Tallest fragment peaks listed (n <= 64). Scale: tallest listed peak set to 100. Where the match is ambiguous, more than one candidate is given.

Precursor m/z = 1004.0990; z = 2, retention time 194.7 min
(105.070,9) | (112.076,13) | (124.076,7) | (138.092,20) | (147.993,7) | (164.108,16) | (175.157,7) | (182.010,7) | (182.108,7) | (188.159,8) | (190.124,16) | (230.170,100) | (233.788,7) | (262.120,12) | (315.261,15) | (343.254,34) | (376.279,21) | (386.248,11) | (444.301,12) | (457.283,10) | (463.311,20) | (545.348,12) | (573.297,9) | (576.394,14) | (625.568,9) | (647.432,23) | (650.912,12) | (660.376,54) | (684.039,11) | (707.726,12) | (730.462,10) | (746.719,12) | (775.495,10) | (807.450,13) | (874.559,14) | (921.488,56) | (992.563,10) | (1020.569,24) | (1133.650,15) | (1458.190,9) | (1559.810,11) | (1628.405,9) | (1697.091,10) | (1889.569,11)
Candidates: {"(tmt)-LTTDFNVIVQALSK(tmt)": 0.99}
Mods: a TMT 6/10/11-plex tag on the N-terminus and a TMT 6/10/11-plex tag on K14 | Calculated monoisotopic mass: 2006.1818 Da | Explained intensity: 63% | Source protein: Lupus La protein homolog (Ssb, P32067) | Residues: 61-74 | Protein's organism: Mus musculus | Order taken from the database: none
Fragment annotation: 230.17 [intact tag], 262.12 [int(FN)], 315.26 [a1+], 343.25 [b1+], 376.28 [y1+], 444.30 [b2+], 463.31 [y2+], 545.35 [b3+], 576.39 [y3+], 647.43 [y4+], 660.38 [b4+], 775.50 [y5+], 807.45 [b5+], 874.56 [y6+], 921.49 [b6+], 992.56 [a7+], 1020.57 [b7+], 1133.65 [b8+]

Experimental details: Species of origin: Mus musculus. Experimental condition: strain: C3H/10T1/2; material: cell lysate; extract: 4xS1m aptamer RNA pulldown, RNase A eluate. The enzyme used for digestion was trypsin. Measured on LTQ Orbitrap Elite (HCD).